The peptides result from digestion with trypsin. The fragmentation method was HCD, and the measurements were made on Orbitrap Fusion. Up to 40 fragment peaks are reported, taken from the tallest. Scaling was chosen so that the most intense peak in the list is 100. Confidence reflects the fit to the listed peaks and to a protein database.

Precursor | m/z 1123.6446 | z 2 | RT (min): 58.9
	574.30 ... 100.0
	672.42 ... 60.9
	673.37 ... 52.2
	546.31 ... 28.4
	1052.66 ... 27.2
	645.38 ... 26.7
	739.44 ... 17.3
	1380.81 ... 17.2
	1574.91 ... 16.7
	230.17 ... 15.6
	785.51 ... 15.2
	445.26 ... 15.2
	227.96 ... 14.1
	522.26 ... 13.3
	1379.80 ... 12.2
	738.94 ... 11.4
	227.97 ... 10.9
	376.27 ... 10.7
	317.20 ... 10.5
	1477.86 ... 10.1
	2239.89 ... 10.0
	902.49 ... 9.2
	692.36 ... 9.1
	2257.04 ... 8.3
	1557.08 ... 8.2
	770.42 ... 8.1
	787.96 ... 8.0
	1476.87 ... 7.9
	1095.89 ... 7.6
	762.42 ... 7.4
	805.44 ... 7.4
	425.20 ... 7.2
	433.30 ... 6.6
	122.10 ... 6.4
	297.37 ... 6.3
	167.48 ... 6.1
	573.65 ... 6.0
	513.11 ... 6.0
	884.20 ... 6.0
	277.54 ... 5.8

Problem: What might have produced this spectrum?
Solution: [TMT6plex]-SGAEVPPPTEPAVLPAAGK[TMT6plex] (0.99)

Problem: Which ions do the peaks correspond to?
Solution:
376.27 y1
433.30 y2
672.42 y5
785.51 y6
1052.66 y9
1379.80 y12
1476.87 y13
738.94 y13++
317.20 b1
445.26 b3
574.30 b4
673.37 b5
770.42 b6
546.31 a4
645.38 a5
425.20 PPTE internal
522.26 PPPTE internal
230.17 tag ion
739.44 y13++ 13C
1380.81 y12 13C

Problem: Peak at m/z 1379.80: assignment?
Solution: That peak, m/z 1379.80, is y12: the last 12 residues (PTEPAVLPAAGK), charge 1+.

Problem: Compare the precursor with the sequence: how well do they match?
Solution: By calculation the m/z is 1123.6435, which means an error of +1.0 ppm.